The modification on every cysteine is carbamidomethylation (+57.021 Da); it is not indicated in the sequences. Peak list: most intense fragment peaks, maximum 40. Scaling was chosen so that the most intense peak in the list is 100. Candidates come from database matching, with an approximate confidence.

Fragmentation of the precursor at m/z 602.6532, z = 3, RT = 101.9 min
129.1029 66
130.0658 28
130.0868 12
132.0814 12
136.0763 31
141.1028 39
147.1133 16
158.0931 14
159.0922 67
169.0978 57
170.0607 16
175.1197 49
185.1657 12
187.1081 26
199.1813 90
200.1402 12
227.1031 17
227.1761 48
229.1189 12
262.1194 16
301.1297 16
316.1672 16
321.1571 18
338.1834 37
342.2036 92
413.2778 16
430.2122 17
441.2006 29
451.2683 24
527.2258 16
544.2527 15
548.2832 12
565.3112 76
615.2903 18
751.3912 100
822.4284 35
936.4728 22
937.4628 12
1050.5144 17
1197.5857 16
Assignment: ILDVPAFNNAWNIYR [very strong]
Modified residues: none
Theoretical neutral mass: 1804.9261 Da
Precursor error: +6.5 ppm
Intensity explained: 77%
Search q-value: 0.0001
Source protein: Globin-sensor domain-containing protein (KsCSTR_03340, Q1PXZ5)
Precursor neutral mass: 1804.938 Da
Order not shown by the fragments: V4-A6
Interpreted peaks: imm(Y) = 136.0763, int(PA-CO) = 141.1028, y1-NH3 = 158.0931, imm(W) = 159.0922, int(PA) = 169.0978, y1 = 175.1197, a2 = 199.1813, b2 = 227.1761, int(LD) = 229.1189, int(FN) = 262.1194, int(WN) = 301.1297, int(PAF) = 316.1672, y2-NH3 = 321.1571, y2 = 338.1834, b3 = 342.2036, int(PAFN) = 430.2122, y3 = 451.2683, int(PAFNN) = 544.2527, y4-NH3 = 548.2832, y4 = 565.3112, int(PAFNNA) = 615.2903, y5 = 751.3912, y6 = 822.4284, y7 = 936.4728, y8 = 1050.5144, y9 = 1197.5857

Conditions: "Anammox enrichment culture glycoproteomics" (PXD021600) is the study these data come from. Species listed for the study: Candidatus Kuenenia stuttgartensis and Candidatus Brocadia sapporoensis. Conditions of this sample: material: enrichment culture biomass. Digestion enzyme: trypsin. The mass spectrometer used was Q Exactive, with HCD as the fragmentation method.